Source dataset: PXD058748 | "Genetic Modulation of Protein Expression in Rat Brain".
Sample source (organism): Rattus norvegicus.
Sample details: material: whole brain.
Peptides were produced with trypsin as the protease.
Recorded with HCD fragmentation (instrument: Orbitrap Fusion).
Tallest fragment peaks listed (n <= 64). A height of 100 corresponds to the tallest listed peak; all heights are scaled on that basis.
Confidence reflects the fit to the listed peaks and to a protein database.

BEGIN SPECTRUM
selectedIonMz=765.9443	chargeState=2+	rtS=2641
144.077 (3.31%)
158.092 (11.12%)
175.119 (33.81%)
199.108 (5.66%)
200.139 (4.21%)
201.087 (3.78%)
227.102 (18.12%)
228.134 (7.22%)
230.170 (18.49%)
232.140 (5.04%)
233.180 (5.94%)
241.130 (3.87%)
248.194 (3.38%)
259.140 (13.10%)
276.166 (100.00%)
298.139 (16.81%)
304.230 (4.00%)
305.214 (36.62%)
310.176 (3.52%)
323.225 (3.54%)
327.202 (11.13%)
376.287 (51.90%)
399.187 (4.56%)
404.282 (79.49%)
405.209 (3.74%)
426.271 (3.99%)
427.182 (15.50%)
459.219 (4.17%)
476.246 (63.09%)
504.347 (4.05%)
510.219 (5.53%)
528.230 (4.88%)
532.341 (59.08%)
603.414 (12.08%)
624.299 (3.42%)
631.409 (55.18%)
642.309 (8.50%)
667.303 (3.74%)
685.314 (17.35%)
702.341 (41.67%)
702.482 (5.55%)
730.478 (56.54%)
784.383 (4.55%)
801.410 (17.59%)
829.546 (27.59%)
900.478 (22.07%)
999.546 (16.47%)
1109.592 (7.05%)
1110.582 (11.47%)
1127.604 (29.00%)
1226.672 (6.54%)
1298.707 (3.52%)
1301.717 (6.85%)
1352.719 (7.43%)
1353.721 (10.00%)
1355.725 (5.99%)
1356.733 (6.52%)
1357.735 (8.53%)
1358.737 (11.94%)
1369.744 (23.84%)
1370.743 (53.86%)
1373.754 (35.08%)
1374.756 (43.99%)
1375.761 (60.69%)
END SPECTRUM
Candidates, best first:
* (tmtpro)-VQVVVPEAETR (99%)
Mods: a TMTpro tag on the N-terminus
Elemental formula: C61[13C]7H116N16[15N]2O21
Bond coverage: 9 of 10
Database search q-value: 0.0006
Organism: Rattus norvegicus
Observed mass: 1529.874 Da
Order not fixed by the main ion series: P6-E7
Fragment ions: y(1)-NH3 at 158.09 | y(1) at 175.12 | PE-CO internal at 199.11 | QV-CO internal at 200.14 | EA internal at 201.09 | PE internal at 227.10 | QV internal at 228.13 | y(2)-NH3 at 259.14 | y(2) at 276.17 | PEA internal at 298.14 | intact tag at 305.21 | QVV internal at 327.20 | a(1) at 376.29 | b(1) at 404.28 | y(3) at 405.21 | QVVV internal at 426.27 | PEAE internal at 427.18 | y(4)-NH3 at 459.22 | y(4) at 476.25 | a(2) at 504.35 | PEAET internal at 528.23 | b(2) at 532.34 | a(3) at 603.41 | b(3) at 631.41 | y(6)-NH3 at 685.31 | y(6) at 702.34 | a(4) at 702.48 | b(4) at 730.48 | y(7)-NH3 at 784.38 | y(7) at 801.41 | b(5) at 829.55 | y(8) at 900.48 | y(9) at 999.55 | y(10)-H2O at 1109.59 | y(10)-NH3 at 1110.58 | y(10) at 1127.60